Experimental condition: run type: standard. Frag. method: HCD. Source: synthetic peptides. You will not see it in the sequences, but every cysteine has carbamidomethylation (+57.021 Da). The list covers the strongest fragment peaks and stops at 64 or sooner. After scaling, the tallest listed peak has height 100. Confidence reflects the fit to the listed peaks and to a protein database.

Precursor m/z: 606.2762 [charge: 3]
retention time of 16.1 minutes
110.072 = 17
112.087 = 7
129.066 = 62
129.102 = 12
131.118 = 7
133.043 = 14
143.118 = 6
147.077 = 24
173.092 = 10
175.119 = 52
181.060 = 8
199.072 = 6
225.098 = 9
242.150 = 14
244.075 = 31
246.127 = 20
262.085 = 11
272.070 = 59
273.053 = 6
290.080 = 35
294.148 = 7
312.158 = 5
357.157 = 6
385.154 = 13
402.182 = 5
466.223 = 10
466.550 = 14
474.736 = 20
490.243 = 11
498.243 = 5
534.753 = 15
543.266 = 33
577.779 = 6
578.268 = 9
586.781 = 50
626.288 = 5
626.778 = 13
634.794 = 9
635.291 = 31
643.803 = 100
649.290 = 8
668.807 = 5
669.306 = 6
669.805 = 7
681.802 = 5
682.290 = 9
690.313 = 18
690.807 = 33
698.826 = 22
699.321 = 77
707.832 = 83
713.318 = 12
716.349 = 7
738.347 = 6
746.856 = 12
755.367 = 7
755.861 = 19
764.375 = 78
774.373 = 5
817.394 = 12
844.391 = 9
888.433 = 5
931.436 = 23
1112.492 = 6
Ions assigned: 175.119 y1 | 490.243 y3 | 474.736 y7^2 | 543.266 y8^2 | 586.781 y9^2 | 643.803 y10^2 | 707.832 y11^2 | 764.375 y12^2 | 844.391 y13^2 | 290.080 b2 | 716.349 y5-17 | 817.394 y6-17 | 931.436 y7-17 | 466.223 y7-17^2 | 534.753 y8-17^2 | 577.779 y9-18^2 | 578.268 y9-17^2 | 634.794 y10-18^2 | 635.291 y10-17^2 | 698.826 y11-18^2 | 699.321 y11-17^2 | 755.367 y12-18^2 | 755.861 y12-17^2 | 272.070 b2-18 | 385.154 b3-18 | 262.085 a2 | 225.098 int SH | 242.150 int LQ | 402.182 int CLQ | 110.072 H immonium | 112.087 R-17 immonium | 133.043 C(cam) immonium
Call: ECLQNSHNTSRWER - 0.99
Elemental formula: C73H113N27O26S; Error: -0.2 ppm; Explained intensity: 69%; Cleavages seen: 9 of 13; Stretches of unproven order: N8-R11, W12-E13